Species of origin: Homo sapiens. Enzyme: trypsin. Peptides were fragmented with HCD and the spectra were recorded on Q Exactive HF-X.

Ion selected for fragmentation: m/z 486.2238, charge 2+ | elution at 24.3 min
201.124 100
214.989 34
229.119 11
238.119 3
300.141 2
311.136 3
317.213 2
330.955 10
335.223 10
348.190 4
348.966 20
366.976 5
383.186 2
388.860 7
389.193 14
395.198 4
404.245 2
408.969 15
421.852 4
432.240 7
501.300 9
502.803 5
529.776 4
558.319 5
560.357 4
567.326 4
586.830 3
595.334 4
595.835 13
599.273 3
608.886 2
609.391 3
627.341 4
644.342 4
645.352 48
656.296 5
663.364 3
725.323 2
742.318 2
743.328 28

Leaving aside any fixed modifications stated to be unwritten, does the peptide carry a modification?
Yes. The peptide carries the following: phosphorylation on S6 and a SILAC label on K9.

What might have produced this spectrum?
DISGPS[Phospho]PSK[Label:2H(4)]
Confidence: very strong

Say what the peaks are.
a2 at 201.124, b2 at 229.119, y5(2+) at 300.141, y3-18 at 317.213, y3 at 335.223, y4-98 at 404.245, y5-98 at 501.300, y6-98 at 558.319, y5 at 599.273, y7-98 at 645.352, y6 at 656.296, y7-18 at 725.323, y7 at 743.328

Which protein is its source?
Methylthioribulose-1-phosphate dehydratase (APIP, Q96GX9), residues 82 to 90.

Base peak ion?
Peak at m/z 201.124, assigned a2: the first 2 residues (DI), charge 1+, minus CO.

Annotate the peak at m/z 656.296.
m/z 656.296 is y6: the last 6 residues (GPSPSK), charge 1+.

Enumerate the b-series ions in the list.
b2.